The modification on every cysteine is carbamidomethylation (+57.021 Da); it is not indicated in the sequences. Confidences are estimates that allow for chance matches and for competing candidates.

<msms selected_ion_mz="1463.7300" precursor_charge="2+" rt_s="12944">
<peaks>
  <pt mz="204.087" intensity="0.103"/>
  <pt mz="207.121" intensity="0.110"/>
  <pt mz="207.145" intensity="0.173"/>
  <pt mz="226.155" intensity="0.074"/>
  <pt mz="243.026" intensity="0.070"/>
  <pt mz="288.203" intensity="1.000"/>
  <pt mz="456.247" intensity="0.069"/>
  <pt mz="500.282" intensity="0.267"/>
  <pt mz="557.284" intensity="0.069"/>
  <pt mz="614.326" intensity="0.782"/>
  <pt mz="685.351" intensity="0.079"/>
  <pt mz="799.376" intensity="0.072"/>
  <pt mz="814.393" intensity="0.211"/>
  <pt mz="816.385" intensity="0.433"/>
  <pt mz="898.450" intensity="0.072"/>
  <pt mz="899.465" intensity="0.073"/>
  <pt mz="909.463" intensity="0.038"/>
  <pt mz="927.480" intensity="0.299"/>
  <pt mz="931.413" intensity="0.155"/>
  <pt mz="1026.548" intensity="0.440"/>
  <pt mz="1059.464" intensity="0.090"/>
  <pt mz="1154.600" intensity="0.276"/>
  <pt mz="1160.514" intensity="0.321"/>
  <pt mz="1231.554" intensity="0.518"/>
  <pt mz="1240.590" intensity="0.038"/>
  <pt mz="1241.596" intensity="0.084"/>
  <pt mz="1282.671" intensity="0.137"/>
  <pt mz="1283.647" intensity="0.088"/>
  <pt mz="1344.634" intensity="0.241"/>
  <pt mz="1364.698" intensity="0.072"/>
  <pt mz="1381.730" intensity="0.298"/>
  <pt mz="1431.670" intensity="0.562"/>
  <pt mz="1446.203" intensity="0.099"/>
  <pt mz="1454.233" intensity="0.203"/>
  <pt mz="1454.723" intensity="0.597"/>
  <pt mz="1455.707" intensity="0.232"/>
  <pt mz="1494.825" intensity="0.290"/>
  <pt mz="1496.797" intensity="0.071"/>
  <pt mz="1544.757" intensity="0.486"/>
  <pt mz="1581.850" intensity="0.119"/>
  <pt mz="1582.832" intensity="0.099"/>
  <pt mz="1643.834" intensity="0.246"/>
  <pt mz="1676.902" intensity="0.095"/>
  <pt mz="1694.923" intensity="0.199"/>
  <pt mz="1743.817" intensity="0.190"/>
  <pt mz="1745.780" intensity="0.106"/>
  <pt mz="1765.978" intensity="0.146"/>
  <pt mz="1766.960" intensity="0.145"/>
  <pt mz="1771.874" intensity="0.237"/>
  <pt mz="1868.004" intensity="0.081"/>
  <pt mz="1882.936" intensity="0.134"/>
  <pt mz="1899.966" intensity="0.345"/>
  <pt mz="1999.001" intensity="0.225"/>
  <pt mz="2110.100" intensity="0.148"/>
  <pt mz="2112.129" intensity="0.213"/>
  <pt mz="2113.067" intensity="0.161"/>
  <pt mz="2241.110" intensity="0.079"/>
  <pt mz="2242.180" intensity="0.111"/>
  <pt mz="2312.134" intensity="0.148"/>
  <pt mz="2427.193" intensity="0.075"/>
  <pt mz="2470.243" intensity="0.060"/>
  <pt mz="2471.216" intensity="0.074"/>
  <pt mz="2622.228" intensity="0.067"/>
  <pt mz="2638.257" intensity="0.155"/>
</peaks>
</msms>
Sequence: KPTETQELVQQVLSLATQDSDNPDLR at M+1 - 0.90
Formula: C123H205N35O47; Matched intensity: 80%; Bonds covered: 20 of 25; Species: Homo sapiens; Residues whose order the peaks leave open: K1-P2, T3-E4, S20-D21, P23-D24, L25-R26
Peaks accounted for: {"y2": 288.203, "y4": 500.282, "y5": 614.326, "y7": 816.385, "y8": 931.413, "y9": 1059.464, "y10": 1160.514, "y11": 1231.554, "y12": 1344.634, "y13": 1431.670, "y14": 1544.757, "y15": 1643.834, "y16": 1771.874, "y17": 1899.966, "y18": 1999.001, "y20": 2241.110, "y22": 2470.243, "b2": 226.155, "b4": 456.247, "b5": 557.284, "b6": 685.351, "b7": 814.393, "b8": 927.480, "b9": 1026.548, "b10": 1154.600, "b11": 1282.671, "b12": 1381.730, "b13": 1494.825, "b14": 1581.850, "b15": 1694.923, "b16": 1765.978, "b19": 2110.100, "b21": 2312.134, "b24": 2638.257, "y17-NH3": 1882.936, "b8-H2O": 909.463, "b12-NH3": 1364.698, "b15-H2O": 1676.902, "p-H2O²⁺": 1454.233, "p-NH3²⁺": 1454.723}

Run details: Species: Homo sapiens. Sample conditions: strain: OVISE; material: cultured cells; genotype: ARID1A mutant with tet-inducible wild-type ARID1A; treatment: doxycycline (ARID1A induction); dose: 1 µg/ml; time: 96 h; medium: RPMI 1640 with 10% fetal calf serum. Proteins were digested with trypsin. Fragmentation was carried out by HCD.